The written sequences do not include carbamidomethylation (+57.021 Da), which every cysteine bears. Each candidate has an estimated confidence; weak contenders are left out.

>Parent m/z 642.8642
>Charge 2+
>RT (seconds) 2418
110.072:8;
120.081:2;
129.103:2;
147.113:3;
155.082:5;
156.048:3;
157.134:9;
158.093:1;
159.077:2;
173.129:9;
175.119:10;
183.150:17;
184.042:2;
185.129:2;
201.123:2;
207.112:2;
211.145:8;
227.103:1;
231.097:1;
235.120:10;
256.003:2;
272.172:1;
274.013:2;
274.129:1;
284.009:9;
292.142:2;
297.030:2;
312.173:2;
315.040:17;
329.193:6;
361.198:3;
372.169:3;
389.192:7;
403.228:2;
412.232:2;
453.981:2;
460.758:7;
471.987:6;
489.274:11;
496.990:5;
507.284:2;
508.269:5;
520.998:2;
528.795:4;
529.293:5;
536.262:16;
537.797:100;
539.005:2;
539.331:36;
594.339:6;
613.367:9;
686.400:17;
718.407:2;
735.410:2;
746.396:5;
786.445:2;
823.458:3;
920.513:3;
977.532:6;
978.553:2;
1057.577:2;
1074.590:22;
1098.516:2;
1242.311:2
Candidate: PLPGPHFPLPGR
Estimated confidence: 0.98
Calculated monoisotopic mass: 1283.7139 Da
Error: -0.0 ppm
Explained intensity: 70%
Backbone bonds with an ion: 9 of 11
Protein: Thyroid receptor-interacting protein 6 (TRIP6, Q15654)
Residues: 194-205
Measured neutral mass: 1283.714 Da
Stretches of unproven order: P8-L9, P10-G11
What each peak is: imm(H) 110.07 | imm(F) 120.08 | PG internal 155.08 | y_1-NH3+ 158.09 | y_1+ 175.12 | a_2+ 183.15 | b_2+ 211.15 | PH internal 235.12 | GPH internal 292.14 | y_3+ 329.19 | PGPH internal 389.19 | y_7++ 412.23 | y_8++ 460.76 | y_9++ 489.27 | PGPHF internal 536.26 | y_10++ 537.80 | y_5+ 539.33 | y_11++ 594.34 | y_6+ 686.40 | a_7+ 718.41 | b_7+ 746.40 | y_7+ 823.46 | y_8+ 920.51 | y_9+ 977.53 | y_10+ 1074.59

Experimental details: The sample under study is from Homo sapiens. MS2 fragmentation method: HCD.